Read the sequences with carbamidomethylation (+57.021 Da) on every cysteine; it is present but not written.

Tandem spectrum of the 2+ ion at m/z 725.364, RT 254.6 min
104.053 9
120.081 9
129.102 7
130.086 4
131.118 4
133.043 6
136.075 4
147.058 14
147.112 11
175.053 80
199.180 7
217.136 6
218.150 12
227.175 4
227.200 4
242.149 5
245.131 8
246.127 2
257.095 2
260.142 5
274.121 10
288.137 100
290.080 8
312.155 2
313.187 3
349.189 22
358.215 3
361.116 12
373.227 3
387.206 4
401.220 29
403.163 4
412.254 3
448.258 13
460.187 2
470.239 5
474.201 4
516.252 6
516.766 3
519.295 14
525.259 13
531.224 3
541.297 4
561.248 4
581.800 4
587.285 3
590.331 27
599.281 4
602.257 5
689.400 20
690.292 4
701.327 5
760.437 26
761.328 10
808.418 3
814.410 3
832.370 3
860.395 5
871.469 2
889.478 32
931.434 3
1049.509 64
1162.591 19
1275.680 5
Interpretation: (carb)-MLLCEAVAAVMAK, 0.99
Modifications: carbamylation on the N-terminus
Molecular formula: C61H108N16O18S3
Calculated monoisotopic mass: 1448.7190 Da
Intensity explained: 88%
Protein: Arginine--tRNA ligase, cytoplasmic (RARS1, P54136)
Measured neutral mass: 1448.713 Da
Residues whose order the peaks leave open: none
Peak labels: 147.11 [y1], 218.15 [y2], 349.19 [y3], 448.26 [y4], 519.30 [y5], 590.33 [y6], 689.40 [y7], 760.44 [y8], 889.48 [y9], 1049.51 [y10], 525.26 [y10 2+], 1162.59 [y11], 581.80 [y11 2+], 1275.68 [y12], 175.05 [b1], 288.14 [b2], 401.22 [b3], 561.25 [b4], 690.29 [b5], 761.33 [b6], 860.40 [b7], 931.43 [b8], 129.10 [y1-H2O], 130.09 [y1-NH3], 871.47 [y9-H2O], 516.25 [y10-H2O 2+], 147.06 [a1], 260.14 [a2], 373.23 [a3], 199.18 [LL-CO internal], 227.18 [LL internal], 242.15 [AVA internal], 246.13 [LC-CO internal], 274.12 [LC internal], 290.08 [CE internal], 313.19 [AVAA internal], 361.12 [CEA internal], 387.21 [LLC internal], 403.16 [LCE internal], 460.19 [CEAV internal], 474.20 [LCEA internal], 104.05 [immonium M], 133.04 [immonium C(cam)]

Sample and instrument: Sample from Homo sapiens. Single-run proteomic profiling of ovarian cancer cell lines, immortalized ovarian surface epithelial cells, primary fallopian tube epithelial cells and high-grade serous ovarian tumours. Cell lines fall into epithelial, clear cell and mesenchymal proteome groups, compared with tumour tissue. Conditions of this sample: material: cell line; strain: 59M. The proteins had been digested by trypsin. Method used for fragmentation: HCD.